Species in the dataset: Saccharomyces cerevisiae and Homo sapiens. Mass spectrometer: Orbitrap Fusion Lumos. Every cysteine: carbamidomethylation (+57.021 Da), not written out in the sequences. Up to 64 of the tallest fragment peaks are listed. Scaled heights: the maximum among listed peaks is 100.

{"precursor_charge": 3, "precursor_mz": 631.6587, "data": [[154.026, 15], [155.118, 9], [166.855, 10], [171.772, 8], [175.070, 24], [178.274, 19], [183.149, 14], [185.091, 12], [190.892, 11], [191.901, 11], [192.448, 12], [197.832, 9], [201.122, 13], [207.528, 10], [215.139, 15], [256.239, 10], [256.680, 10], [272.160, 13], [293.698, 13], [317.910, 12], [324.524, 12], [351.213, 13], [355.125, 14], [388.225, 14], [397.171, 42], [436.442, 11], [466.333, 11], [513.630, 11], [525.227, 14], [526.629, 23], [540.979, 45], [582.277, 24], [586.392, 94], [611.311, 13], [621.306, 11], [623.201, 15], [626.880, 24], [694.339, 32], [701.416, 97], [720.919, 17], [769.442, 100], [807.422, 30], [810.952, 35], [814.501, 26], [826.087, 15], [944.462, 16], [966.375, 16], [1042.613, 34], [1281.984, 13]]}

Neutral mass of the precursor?
The value is 1891.954 Da, the product of (m/z − 1.00728) and 3.

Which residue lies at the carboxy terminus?
K, that is, lysine.

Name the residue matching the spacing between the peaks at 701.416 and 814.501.
The difference is 113.085, which corresponds to leucine or isoleucine (L/I), residue mass 113.084.

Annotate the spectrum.
y14++	769.442
y6	701.416
y5	586.392
y9	1042.613
y7	814.501
y11++	626.880
b2	175.070
y13++	720.919
b9	966.375
b6-H2O	623.201
y5++	293.698
PTSPID internal	611.311
y6++	351.213
SP internal	185.091

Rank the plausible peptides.
SST(ph)PTSPIDLIDPIKTK
Probability: 0.90

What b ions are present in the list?
b2 and b9.